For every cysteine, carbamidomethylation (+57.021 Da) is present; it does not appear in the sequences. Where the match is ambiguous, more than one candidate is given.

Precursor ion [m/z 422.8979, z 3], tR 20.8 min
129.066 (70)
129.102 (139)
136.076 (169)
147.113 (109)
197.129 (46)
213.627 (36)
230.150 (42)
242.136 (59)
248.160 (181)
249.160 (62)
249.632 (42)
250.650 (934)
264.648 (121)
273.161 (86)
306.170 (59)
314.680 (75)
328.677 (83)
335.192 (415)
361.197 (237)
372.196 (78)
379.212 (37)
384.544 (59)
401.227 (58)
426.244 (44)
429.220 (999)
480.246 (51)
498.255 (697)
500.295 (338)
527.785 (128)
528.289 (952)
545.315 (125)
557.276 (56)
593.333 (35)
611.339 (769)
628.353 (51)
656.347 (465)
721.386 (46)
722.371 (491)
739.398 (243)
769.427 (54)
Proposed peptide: SRGAGVQLYSTK
Assignment confidence: near certain, 99%
PTMs: none | Elemental formula: C54H91N17O18 | Theoretical neutral mass: 1265.6728 Da | Precursor neutral mass: 1265.672 Da | Residues the ladder does not order: S1-A4
Matched peaks:
129.066,GA internal
129.102,y1-H2O
136.076,imm. Y
147.113,y1
230.150,y2-H2O
248.160,y2
249.632,y4^2
264.648,b6^2
306.170,y5^2
328.677,b7^2
335.192,y3
361.197,y6-H2O^2
372.196,b4
401.227,a5
429.220,b5
480.246,y4-H2O
498.255,y4
500.295,a6
528.289,b6
593.333,y5-H2O
611.339,y5
628.353,a7
656.347,b7
721.386,y6-H2O
722.371,y6-NH3
739.398,y6
769.427,b8

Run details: The sample: run type: standard. Fragmented using HCD. Source: synthetic peptides.